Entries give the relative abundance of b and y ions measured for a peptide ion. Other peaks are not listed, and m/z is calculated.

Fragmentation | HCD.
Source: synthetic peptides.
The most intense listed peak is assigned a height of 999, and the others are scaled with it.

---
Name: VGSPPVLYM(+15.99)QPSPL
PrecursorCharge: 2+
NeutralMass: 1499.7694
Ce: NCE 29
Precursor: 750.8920
masses: [229.1547, 650.3872, 413.2395, 1088.5444, 1272.6293, 537.3031, 813.4505, 316.1867, 541.2980, 851.3968, 157.0972]
heights: [999, 250, 170, 130, 130, 120, 110, 90, 90, 80, 50]
annotation: ["y2", "b7", "y4", "b10", "b12", "b6", "b8", "y3", "y5", "y7", "b2"]

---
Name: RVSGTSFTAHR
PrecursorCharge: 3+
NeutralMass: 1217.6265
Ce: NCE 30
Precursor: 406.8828
masses: [484.2627, 588.3100, 383.2150, 175.1190, 312.1779, 501.2780, 631.3311, 400.2303, 735.3784, 242.6350, 718.3631, 316.1692, 192.1111, 156.5926, 343.2088, 256.1768, 907.4632, 418.7167, 359.6852, 836.4261]
heights: [999, 649, 579, 280, 240, 230, 220, 210, 190, 170, 140, 90, 70, 60, 60, 30, 30, 20, 10, 10]
annotation: ["y4", "b6", "y3", "y1", "y2", "b5", "y5", "b4", "b7", "y4^2", "y6", "y5^2", "y3^2", "y2^2", "b3", "b2", "b9", "b8^2", "y6^2", "b8"]

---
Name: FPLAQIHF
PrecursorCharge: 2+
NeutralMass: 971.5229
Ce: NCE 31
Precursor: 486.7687
masses: [413.2345, 303.1452, 615.3250, 728.4090, 245.1284, 825.4617, 416.2292, 544.2878, 166.0863, 404.2292, 557.3082, 670.3923, 358.2125, 429.2496, 807.4512]
heights: [999, 679, 629, 569, 240, 220, 140, 90, 40, 40, 40, 40, 30, 30, 20]
annotation: ["y7^2", "y2", "y5", "y6", "b2", "y7", "y3", "y4", "y1", "b7^2", "b5", "b6", "b3", "b4", "b7"]

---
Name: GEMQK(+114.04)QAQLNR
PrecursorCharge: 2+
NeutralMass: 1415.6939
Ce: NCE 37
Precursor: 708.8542
masses: [729.4002, 971.5381, 601.3416, 530.3045, 402.2459, 289.1619, 187.0713, 1099.5967, 175.1190, 318.1118, 1230.6372, 446.1704, 486.2727, 688.3083]
heights: [999, 799, 789, 320, 310, 280, 250, 250, 230, 100, 100, 40, 40, 40]
annotation: ["y6", "y7", "y5", "y4", "y3", "y2", "b2", "y8", "y1", "b3", "y9", "b4", "y7^2", "b5"]

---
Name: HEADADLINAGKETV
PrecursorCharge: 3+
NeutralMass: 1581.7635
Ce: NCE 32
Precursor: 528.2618
masses: [752.3210, 639.2369, 718.3730, 533.2930, 604.3301, 267.1088, 524.2100, 865.4050, 110.0706, 118.0863, 453.1729, 476.2715, 219.1339, 682.8257, 831.4570, 320.1221, 338.1459, 376.6641, 525.7462, 267.1501, 348.1765, 359.6901, 433.2061, 733.3495, 979.4479, 1107.5065]
heights: [999, 889, 430, 260, 180, 150, 100, 90, 80, 80, 60, 50, 40, 40, 40, 30, 30, 30, 30, 20, 20, 20, 20, 20, 20, 10]
annotation: ["b7", "b6", "y7", "y5", "y6", "b2", "b5", "b8", "immonium H", "y1", "b4", "y4", "y2", "b13^2", "y8", "b6^2", "b3", "b7^2", "b10^2", "y5^2", "y3", "y7^2", "b8^2", "b14^2", "b9", "b11"]

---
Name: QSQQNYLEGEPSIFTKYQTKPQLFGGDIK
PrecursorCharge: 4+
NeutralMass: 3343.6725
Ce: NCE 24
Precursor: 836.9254
masses: [723.3965, 828.4321, 1084.5912, 260.1969, 785.4178, 866.1268, 920.4812, 958.4955, 1177.6232, 936.0067, 974.5306, 1242.1445, 344.1565, 749.3213, 216.0979, 487.7689, 586.2579, 747.9012, 147.1128, 766.4107, 862.4725, 1001.1817, 1029.1682, 1036.0648, 472.2150, 624.3402, 991.4479, 1177.5120, 1298.6865, 749.4192, 811.9487, 862.4053, 952.8116, 992.5488, 1043.8679, 1072.8785]
heights: [999, 905, 812, 687, 687, 656, 312, 250, 250, 219, 219, 187, 156, 156, 125, 125, 125, 125, 94, 94, 94, 94, 94, 94, 62, 62, 62, 62, 62, 31, 31, 31, 31, 31, 31, 31]
annotation: ["y19^3", "y22^3", "y19^2", "y2", "y21^3", "y23^3", "y24^3", "y25^3", "y21^2", "y16^2", "y9", "y22^2", "b3", "b6", "b2", "y9^2", "b5", "y13^2", "y1", "y20^3", "y15^2", "y26^3", "b27^3", "y18^2", "b4", "y16^3", "b8", "b10", "y23^2", "y7", "y14^2", "b7", "b24^3", "y17^2", "y27^3", "y28^3"]

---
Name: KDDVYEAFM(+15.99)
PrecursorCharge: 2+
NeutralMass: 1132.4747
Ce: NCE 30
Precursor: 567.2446
masses: [166.0532, 313.1216, 821.3676, 968.4360, 750.3304, 384.1588, 458.2245, 621.2878, 244.1292, 359.1561, 513.2014, 411.1874]
heights: [999, 470, 240, 190, 110, 90, 90, 70, 60, 50, 30, 10]
annotation: ["y1", "y2", "b7", "b8", "b6", "y3", "b4", "b5", "b2", "b3", "y4", "b7^2"]

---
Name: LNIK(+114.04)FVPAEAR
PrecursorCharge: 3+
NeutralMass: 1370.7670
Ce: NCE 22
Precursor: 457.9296
masses: [543.2885, 272.1479, 730.4246, 228.1343, 829.4930, 415.2502, 446.2358, 341.2183, 246.1561, 365.7159, 375.1987, 583.3562, 321.6821, 572.8273, 516.2853, 642.3569, 789.4254]
heights: [999, 629, 140, 90, 90, 70, 70, 40, 30, 30, 30, 30, 20, 20, 10, 10, 10]
annotation: ["y5", "y5^2", "b5", "b2", "b6", "b6^2", "y4", "b3", "y2", "b5^2", "y3", "b4", "y6^2", "y9^2", "y8^2", "y6", "y7"]

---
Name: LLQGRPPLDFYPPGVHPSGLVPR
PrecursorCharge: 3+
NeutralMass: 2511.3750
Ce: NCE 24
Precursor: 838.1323
masses: [606.8460, 1300.7048, 725.4304, 894.4832, 1115.6320, 1212.6848, 431.7483, 569.3244, 650.8561, 862.4894, 761.9119, 990.5731, 1137.6415, 699.3824, 568.3566, 688.3777, 558.3196, 825.9537, 973.0201, 227.1754, 272.1717, 495.7902, 1018.5792, 1143.6107, 1650.9003, 363.2189, 776.4196, 819.4254, 1121.1125]
heights: [999, 220, 210, 160, 100, 100, 80, 80, 80, 70, 60, 60, 60, 50, 40, 40, 30, 30, 30, 20, 20, 20, 20, 20, 20, 10, 10, 10, 10]
annotation: ["y12^2", "b11", "y7", "b16^2", "y11", "y12", "y8^2", "b10^2", "b11^2", "y8", "y14^2", "b9", "b10", "b12^2", "b5", "y13^2", "y11^2", "b15^2", "y18^2", "b2", "y2", "b9^2", "y10", "y21^2", "b15", "y7^2", "b14^2", "y15^2", "b21^2"]

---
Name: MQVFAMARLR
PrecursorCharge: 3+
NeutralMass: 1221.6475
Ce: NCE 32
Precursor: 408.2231
masses: [482.2815, 432.7473, 546.3108, 260.1064, 175.1190, 359.2130, 717.4188, 864.4872, 646.3817, 323.6945, 515.3412, 288.2030, 577.2803, 258.1743, 444.3041]
heights: [999, 629, 460, 180, 170, 140, 110, 90, 60, 50, 40, 30, 20, 10, 10]
annotation: ["y8^2", "y7^2", "y9^2", "b2", "y1", "y6^2", "y6", "y7", "y5", "y5^2", "y4", "y2", "b5", "y4^2", "y3"]

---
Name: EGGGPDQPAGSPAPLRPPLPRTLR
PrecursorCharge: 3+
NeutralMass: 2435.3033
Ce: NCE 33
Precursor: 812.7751
masses: [898.5363, 742.4646, 814.4914, 850.0099, 175.1190, 962.5656, 475.3007, 949.5942, 398.1670, 785.9807, 513.1940, 658.4197, 641.2526, 1020.0791, 244.0928, 288.2030, 301.1143, 321.7059, 389.2507, 1068.6055, 187.0713]
heights: [999, 220, 180, 160, 130, 120, 110, 80, 60, 60, 50, 50, 40, 40, 30, 20, 20, 20, 20, 20, 10]
annotation: ["y17^2", "y13^2", "y15^2", "y16^2", "y1", "y18^2", "y8^2", "y8", "b5", "y14^2", "b6", "y11^2", "b7", "y19^2", "b3", "y2", "b4", "y5^2", "y3", "y20^2", "b2"]

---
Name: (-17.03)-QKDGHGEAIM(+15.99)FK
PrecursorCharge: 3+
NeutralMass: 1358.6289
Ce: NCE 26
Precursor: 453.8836
masses: [625.3378, 560.7582, 275.1244, 147.1128, 368.1565, 811.4019, 294.1812, 403.6750, 441.2166, 240.1343, 303.6352, 474.7340, 355.1612, 460.2170, 554.3007, 503.2448, 549.2416, 754.3804, 806.3428, 919.4268, 1066.4623, 735.3057]
heights: [999, 849, 709, 519, 490, 400, 390, 320, 280, 260, 260, 260, 250, 210, 210, 200, 170, 140, 120, 100, 80, 70]
annotation: ["y5", "y10^2", "b5^2", "y1", "b7^2", "y7", "y2", "b8^2", "y3", "b2", "b6^2", "y8^2", "b3", "b9^2", "y4", "y9^2", "b5", "y6", "b8", "b9", "b10", "b7"]